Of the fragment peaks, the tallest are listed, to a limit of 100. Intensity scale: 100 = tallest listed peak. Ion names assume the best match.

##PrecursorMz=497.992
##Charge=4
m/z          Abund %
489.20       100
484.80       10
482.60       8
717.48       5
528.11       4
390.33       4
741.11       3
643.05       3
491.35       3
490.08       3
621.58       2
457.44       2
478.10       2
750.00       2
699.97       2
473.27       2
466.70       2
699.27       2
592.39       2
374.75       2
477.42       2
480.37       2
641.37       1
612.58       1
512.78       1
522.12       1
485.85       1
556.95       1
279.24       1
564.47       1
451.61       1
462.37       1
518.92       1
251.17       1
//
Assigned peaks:
390.33	y3
741.11	b12-H2O^2+
643.05	b10^2+
491.35	y4
621.58	y10^2+
750.00	b12^2+
473.27	y4-H2O
Putative IDs:
  M[+15.9949]KLDDENWHVLTTSQR 90%
Mods: oxidation on M1
Share of listed intensity explained: 11%
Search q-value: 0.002
Neutral mass: 1987.939 Da
Order not fixed by the main ion series: M1-E6, N7-V10, L11-T12, S14-R16

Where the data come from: Species listed for the study: Bathymodiolus thermophilus and Bathymodiolus azoricus. Conditions of this sample: material: gill tissue. Peptides were produced with trypsin as the protease. The fragment scans are low resolution (about ±0.5 m/z).